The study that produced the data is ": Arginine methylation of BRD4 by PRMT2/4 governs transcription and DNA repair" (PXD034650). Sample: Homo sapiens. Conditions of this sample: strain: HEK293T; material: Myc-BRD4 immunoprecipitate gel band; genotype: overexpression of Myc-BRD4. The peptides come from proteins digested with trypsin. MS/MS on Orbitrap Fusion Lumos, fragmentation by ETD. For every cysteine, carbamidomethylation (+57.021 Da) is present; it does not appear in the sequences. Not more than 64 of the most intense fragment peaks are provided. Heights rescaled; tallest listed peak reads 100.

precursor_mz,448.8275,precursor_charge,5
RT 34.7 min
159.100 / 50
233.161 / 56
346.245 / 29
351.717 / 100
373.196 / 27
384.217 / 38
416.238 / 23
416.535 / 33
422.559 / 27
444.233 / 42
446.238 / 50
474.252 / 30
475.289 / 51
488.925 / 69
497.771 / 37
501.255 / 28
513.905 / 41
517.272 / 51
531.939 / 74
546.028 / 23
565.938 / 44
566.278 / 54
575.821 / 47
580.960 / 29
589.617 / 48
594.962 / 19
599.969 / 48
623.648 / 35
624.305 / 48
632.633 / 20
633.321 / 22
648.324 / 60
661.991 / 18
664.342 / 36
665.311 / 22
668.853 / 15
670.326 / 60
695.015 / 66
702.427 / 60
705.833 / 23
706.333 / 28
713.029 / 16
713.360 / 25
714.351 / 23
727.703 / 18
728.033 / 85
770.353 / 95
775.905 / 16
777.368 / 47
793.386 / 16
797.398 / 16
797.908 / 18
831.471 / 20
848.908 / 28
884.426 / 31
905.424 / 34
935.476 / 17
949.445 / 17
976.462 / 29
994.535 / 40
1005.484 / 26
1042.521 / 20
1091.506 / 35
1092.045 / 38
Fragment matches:
m/z 517.27: y(5)
m/z 664.34: y(6) +F
m/z 793.39: y(7) +E
m/z 159.10: z(1) +R
m/z 373.20: z(3) +DV
m/z 444.23: z(4) +A
m/z 501.26: z(5) +G
m/z 648.32: z(6) +F
m/z 777.37: z(7) +E
m/z 905.42: z(8) +Q
m/z 976.46: z(9) +A
m/z 624.31: z(11)++ +RD
m/z 416.54: z(11)+++
m/z 705.83: z(12)++ +Y
m/z 770.35: z(13)++ +E
m/z 513.91: z(13)+++
m/z 565.94: z(14)+++ +R
m/z 589.62: z(15)+++ +A
m/z 632.63: z(16)+++ +E
m/z 670.33: z(17)+++ +L
m/z 713.03: z(18)+++ +K
m/z 233.16: c(2) +SK
m/z 346.25: c(3) +L
m/z 475.29: c(4) +E
m/z 702.43: c(6) +AR
m/z 351.72: c(6)++
m/z 831.47: c(7) +E
m/z 416.24: c(7)++
m/z 994.54: c(8) +Y
m/z 497.77: c(8)++
m/z 575.82: c(9)++ +R
m/z 384.22: c(9)+++
m/z 422.56: c(10)+++ +D
m/z 668.85: c(11)++ +A
m/z 446.24: c(11)+++
m/z 488.93: c(12)+++ +Q
m/z 797.40: c(13)++ +E
m/z 531.94: c(13)+++
m/z 580.96: c(14)+++ +F
m/z 599.97: c(15)+++ +G
m/z 623.65: c(16)+++ +A
m/z 661.99: c(17)+++ +D
m/z 695.02: c(18)+++ +V
m/z 706.33: z(12)++ isotope
m/z 713.36: z(18)+++ isotope
Candidate sequences:
1. SKLEAREYRDAQEFGADVR [high]
Mods: none | Monoisotopic mass: 2239.0982 Da | Precursor mass error: +1.3 ppm | Observed mass: 2239.101 Da